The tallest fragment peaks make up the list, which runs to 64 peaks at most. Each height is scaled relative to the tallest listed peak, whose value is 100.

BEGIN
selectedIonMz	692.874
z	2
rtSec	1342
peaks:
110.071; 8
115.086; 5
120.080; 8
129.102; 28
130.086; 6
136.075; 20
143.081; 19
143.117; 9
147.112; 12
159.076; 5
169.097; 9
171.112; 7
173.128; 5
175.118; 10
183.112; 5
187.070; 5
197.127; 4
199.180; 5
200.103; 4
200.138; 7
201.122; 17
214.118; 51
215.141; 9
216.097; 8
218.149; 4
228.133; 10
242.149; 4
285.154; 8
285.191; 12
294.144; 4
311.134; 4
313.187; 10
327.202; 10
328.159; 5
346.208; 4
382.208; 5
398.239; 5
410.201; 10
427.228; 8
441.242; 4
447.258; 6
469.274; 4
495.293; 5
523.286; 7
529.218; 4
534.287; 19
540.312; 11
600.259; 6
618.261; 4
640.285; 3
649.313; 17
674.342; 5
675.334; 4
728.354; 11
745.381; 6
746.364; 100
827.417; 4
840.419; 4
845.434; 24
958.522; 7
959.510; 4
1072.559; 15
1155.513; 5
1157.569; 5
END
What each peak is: 147.112: y1 +K, 218.149: y2 +A, 346.208: y4 +GA, 447.258: y5 +T, 534.287: y6 +S, 649.313: y7 +N(+0.98), 746.364: y8 +P, 845.434: y9 +V, 958.522: y10 +I, 1072.559: y11 +N, 143.081: b2 +AA, 214.118: b3 +A, 313.187: b4 +V, 427.228: b5 +N, 540.312: b6 +I, 129.102: y1-H2O, 130.086: y1-NH3, 200.138: y2-H2O, 201.122: y2-NH3, 728.354: y8-H2O, 827.417: y9-H2O, 410.201: b5-NH3, 523.286: b6-NH3, 115.086: a2, 285.191: a4, 143.117: AV-CO internal, 159.076: TG internal, 171.112: AV internal, 197.127: VP internal, 200.103: GAA internal, 228.133: NI internal, 242.149: AAV internal, 285.154: AVN internal, 327.202: VNI internal, 398.239: AVNI internal
Proposed peptide: AAAVNIVPN(+0.98)STGAAK
Est. probability: 99%
Other contenders: none
PTMs: deamidation on N9; Chemical formula: C59H101N17O21; Theoretical neutral mass: 1383.7358 Da; Explained intensity: 73%; Bond coverage: 12 of 14; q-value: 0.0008; Precursor neutral mass: 1383.733 Da

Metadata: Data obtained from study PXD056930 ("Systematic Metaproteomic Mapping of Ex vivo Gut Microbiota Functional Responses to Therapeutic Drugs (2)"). Sample details: organism: human gut metagenome; material: feces (ex vivo cultured gut microbiota). Digestion was done with trypsin. Instrument: Orbitrap Exploris 480 (fragmentation by HCD).